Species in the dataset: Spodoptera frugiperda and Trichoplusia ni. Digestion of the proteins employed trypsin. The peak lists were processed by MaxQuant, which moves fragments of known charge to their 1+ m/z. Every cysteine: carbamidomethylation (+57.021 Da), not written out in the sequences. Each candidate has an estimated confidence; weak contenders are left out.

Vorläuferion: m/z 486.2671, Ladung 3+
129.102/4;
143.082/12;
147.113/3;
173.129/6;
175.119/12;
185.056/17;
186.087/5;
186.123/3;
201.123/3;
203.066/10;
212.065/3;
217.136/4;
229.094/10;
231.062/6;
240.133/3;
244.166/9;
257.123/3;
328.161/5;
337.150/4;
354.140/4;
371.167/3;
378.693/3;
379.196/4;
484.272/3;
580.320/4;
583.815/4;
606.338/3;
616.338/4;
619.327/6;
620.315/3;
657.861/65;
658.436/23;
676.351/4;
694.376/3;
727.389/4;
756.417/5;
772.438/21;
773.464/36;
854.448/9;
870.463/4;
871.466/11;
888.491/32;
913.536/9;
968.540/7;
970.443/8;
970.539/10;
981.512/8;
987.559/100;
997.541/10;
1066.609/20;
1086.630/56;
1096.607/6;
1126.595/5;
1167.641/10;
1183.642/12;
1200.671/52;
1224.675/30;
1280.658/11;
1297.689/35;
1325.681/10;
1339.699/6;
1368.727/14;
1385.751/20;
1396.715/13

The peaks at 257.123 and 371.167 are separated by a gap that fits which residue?
The interval measures 114.044 and matches asparagine (N), residue mass 114.043.

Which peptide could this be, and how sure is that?
AANNVVDDTILRR
Certainty: near certain, 99%

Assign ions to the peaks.
175.119 y1+; 658.436 y5+; 773.464 y6+; 888.491 y7+; 987.559 y8+; 1086.630 y9+; 1200.671 y10+; 657.861 y11++; 1385.751 y12+; 143.082 b2+; 257.123 b3+; 371.167 b4+; 871.466 y7-NH3+; 970.539 y8-NH3+; 1183.642 y10-NH3+; 1297.689 y11-NH3+; 1368.727 y12-NH3+; 354.140 b4-NH3+; 186.087 int(AN); 203.066 int(DD-CO); 229.094 int(NN); 231.062 int(DD); 328.161 int(NNV)

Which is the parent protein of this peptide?
Protein phosphatase 1 regulatory subunit 12B isoform X1 (LOC113508672, A0A7E5X556, Trichoplusia ni), residues 383 to 395.